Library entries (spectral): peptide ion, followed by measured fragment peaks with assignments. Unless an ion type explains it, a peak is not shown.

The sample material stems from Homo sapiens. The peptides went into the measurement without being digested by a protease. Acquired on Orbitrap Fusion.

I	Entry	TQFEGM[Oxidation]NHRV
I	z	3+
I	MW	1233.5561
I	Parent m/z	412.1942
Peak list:
(101.071) 8 (Imm-Q) | (102.055) 10 (Imm-E) | (110.071) 11 (Imm-H)
(112.087) 3 (Imm-R-NH3) | (212.104) 4 (b2-H2O) | (230.114) 16 (b2)
(274.188) 13 (y2) | (334.138) 6 (int FEG) | (365.174) 7 (y6++)
(429.698) 9 (y7++) | (525.288) 16 (y4) | (558.750) 6 (y9-NH3++)
(567.263) 6 (y9++) | (665.348) 73 (y6-CH4SO) | (729.345) 12 (y6)
(794.393) 26 (y7-CH4SO) | (1005.457) 100 (y8) | (1234.567) 60 (prec)
Conf.: 99%